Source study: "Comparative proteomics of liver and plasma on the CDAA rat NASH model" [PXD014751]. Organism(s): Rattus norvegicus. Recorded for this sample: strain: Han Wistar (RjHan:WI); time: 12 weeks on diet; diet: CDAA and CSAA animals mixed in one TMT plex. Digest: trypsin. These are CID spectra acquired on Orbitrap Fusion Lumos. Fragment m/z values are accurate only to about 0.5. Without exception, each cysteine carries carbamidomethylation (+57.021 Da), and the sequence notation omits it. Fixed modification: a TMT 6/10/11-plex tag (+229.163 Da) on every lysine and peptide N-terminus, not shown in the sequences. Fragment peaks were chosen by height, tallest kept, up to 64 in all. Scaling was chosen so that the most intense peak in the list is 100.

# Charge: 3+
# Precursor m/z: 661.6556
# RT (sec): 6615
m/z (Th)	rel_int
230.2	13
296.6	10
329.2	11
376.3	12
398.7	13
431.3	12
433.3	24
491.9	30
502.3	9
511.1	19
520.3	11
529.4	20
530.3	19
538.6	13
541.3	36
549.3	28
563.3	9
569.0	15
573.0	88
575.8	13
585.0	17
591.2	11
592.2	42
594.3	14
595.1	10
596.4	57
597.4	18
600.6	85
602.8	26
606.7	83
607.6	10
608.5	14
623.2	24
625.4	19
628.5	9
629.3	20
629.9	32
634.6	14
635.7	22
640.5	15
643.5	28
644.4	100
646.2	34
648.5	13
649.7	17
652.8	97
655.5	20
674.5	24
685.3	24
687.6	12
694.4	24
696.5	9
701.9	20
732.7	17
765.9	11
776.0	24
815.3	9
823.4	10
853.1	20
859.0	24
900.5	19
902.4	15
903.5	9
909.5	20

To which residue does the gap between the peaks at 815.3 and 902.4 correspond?
The peaks are 87.1 apart, matching serine (S) with residue mass 87.0.

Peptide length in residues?
The peptide is 16 residues long.

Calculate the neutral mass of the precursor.
Using (m/z − 1.00728) × 3, the mass is 1981.945 Da.

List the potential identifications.
- QPHFGGEVSPHQDATF	0.99

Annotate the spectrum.
b14+++ (573.0) | b15+++ (606.7) | b3 (592.2) | b8++ (541.3) | b7++ (491.9) | b14++ (859.0) | b15++ (909.5) | b11++ (701.9) | b9++ (585.0) | y8 (902.4) | y11++ (594.3) | b5++ (398.7) | b12++ (765.9) | b13++ (823.4) | b3++ (296.6) | y13++ (696.5) | y7 (815.3) | y8 iso1 (903.5)

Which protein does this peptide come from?
Phytanoyl-CoA dioxygenase domain-containing protein 1 (Phyhd1, Q5BJP9), residues 146 to 161.

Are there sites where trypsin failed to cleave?
Zero missed sites.

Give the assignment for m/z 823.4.
m/z 823.4 is labelled b13++, which refers to the first 13 residues (QPHFGGEVSPHQD), charge 2+.

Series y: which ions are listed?
y7, y8, y11 and y13.